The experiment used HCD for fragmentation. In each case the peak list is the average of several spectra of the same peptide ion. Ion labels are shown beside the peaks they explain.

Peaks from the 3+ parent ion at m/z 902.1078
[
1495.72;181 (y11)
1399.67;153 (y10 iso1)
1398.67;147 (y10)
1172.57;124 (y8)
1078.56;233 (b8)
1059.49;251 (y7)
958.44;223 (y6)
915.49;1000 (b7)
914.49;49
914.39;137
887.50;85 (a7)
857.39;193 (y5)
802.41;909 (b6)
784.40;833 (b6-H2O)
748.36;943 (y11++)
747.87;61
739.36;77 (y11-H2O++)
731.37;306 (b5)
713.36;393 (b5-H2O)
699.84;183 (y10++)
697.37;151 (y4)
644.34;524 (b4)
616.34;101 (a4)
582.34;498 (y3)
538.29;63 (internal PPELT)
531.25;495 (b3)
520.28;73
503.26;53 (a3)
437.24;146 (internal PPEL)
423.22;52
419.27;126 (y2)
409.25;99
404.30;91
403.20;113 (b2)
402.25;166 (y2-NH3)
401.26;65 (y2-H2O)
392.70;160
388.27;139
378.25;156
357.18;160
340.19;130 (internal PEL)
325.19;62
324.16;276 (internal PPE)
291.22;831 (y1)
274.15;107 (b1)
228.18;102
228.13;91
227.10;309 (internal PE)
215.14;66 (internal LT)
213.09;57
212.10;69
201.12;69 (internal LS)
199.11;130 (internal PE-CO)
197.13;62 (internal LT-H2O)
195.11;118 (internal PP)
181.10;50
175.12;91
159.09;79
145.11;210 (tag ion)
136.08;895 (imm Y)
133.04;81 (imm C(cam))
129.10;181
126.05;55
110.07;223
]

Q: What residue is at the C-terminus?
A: Lysine (K).

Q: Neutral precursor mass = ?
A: 2703.302 Da [(m/z − 1.00728) × 3].

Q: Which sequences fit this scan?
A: (itraq4)-EEQLSALYMPPELTTC(cam)DYQK(itraq4) [0.99]